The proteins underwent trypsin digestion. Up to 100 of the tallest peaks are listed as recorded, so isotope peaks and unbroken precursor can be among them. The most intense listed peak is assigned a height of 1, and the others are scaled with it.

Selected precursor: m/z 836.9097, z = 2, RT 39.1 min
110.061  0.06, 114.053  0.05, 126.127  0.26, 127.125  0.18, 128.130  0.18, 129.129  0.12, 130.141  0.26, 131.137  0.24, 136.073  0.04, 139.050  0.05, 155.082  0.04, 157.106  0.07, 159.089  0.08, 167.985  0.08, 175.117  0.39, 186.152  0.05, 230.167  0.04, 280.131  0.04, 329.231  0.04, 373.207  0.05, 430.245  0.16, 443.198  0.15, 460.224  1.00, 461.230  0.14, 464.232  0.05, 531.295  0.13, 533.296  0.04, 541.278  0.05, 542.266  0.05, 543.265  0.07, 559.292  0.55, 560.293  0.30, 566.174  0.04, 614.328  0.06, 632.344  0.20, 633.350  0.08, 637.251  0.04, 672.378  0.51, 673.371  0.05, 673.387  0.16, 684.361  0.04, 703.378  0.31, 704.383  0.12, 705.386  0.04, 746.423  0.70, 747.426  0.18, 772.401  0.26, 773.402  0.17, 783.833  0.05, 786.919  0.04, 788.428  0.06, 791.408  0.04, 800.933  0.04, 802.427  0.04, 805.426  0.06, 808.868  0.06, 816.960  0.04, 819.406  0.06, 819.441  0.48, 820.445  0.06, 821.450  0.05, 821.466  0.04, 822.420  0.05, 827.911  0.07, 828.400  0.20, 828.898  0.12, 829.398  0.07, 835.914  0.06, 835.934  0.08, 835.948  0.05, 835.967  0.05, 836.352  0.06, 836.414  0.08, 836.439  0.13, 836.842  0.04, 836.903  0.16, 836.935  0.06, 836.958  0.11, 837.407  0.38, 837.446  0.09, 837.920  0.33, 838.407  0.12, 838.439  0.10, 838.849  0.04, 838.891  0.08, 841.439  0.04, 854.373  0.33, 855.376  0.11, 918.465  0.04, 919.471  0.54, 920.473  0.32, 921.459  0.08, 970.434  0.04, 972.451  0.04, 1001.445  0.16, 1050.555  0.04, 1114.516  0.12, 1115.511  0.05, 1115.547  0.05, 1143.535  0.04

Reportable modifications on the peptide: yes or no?
Yes, modified as follows: a TMT 6/10/11-plex tag on the N-terminus and trioxidation on C6.

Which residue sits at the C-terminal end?
R (arginine).

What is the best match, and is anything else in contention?
[+229.1629]-EATTAC[+47.9847]FLVNGNR
Confidence in the match: highly likely

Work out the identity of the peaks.
y4 at 460.224 | y5 at 559.292 | y6 at 672.378 | y7 at 819.441 | y1 at 175.117 | b6 at 854.373 | b5 at 703.378 | y5 iso1 at 560.293 | reporter ion at 130.141 | reporter ion at 126.127 | reporter ion at 131.137 | b4 at 632.344 | parent-17^2 at 828.400 | reporter ion at 127.125 | reporter ion at 128.130 | b7 at 1001.445 | parent^2 at 836.903 | y6 iso1 at 673.387 | b2 at 430.245 | y4-17 at 443.198 | y4 iso1 at 461.230 | b3 at 531.295 | b5 iso1 at 704.383 | parent-17^2 iso1 at 828.898 | b8 at 1114.516 | reporter ion at 129.129 | b6 iso1 at 855.376 | b4 iso1 at 633.350 | parent-17^2 iso2 at 829.398 | y1-18 at 157.106 | parent-18^2 at 827.911 | b4-18 at 614.328 | y7 iso1 at 820.445 | y7 iso2 at 821.450 | b8 iso1 at 1115.511 | y5-17 at 542.266 | y7-17 at 802.427 | y8 at 970.434 | b5 iso2 at 705.386 | tag ion at 230.167

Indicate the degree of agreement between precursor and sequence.
theoretical_mz=836.9117; error=-2.4 ppm.

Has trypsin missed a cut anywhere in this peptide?
No.

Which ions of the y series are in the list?
y1, y4, y5, y6, y7 and y8.

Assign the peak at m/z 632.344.
The peak at m/z 632.344 is b4: the first 4 residues (EATT), charge 1+.